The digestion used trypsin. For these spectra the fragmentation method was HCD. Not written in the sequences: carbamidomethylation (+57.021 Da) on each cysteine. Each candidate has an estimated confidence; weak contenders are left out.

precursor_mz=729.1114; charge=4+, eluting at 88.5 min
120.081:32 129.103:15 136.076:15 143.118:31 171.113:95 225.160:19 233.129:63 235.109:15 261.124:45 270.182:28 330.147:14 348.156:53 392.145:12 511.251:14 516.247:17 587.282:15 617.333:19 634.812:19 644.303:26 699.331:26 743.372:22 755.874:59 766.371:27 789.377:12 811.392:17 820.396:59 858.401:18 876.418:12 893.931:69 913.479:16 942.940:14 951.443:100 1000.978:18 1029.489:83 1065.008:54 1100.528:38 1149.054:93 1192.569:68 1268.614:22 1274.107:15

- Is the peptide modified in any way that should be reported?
  Nope.

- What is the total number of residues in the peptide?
  Number of residues: 26.

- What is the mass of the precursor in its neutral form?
  2912.416 Da; that is (m/z − 1.00728) times 4.

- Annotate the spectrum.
  1268.61 -> y10 | 634.81 -> y10^2 | 699.33 -> y11^2 | 755.87 -> y12^2 | 820.40 -> y13^2 | 893.93 -> y14^2 | 951.44 -> y15^2 | 1000.98 -> y16^2 | 1029.49 -> y17^2 | 1065.01 -> y18^2 | 1100.53 -> y19^2 | 1149.05 -> y20^2 | 766.37 -> y20^3 | 1192.57 -> y21^2 | 1274.11 -> y22^2 | 171.11 -> b2 | 270.18 -> b3 | 617.33 -> b6 | 913.48 -> b10 | 129.10 -> y1-H2O | 811.39 -> y13-H2O^2 | 143.12 -> a2 | 233.13 -> PY-CO internal | 235.11 -> SF internal | 261.12 -> PY internal | 330.15 -> PYS-H2O internal | 348.16 -> PYS internal | 392.15 -> DFE internal | 511.25 -> PAAGVD internal | 516.25 -> PYSPA internal | 587.28 -> PYSPAA internal | 120.08 -> F immonium | 136.08 -> Y immonium

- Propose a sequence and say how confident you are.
  VAVPYSPAAGVDFELESFSERKEEEK, 0.99

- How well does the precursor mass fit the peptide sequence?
  With a calculated m/z of 729.1093, the error comes to +2.9 ppm.

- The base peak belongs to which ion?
  m/z 951.443: y15^2, the last 15 residues (DFELESFSERKEEEK), charge 2+.

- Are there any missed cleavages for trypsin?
  Cleavage did not occur after R21 and K22; the total is 2.

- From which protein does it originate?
  Carboxypeptidase E (CPE, P16870), residues 435 to 460.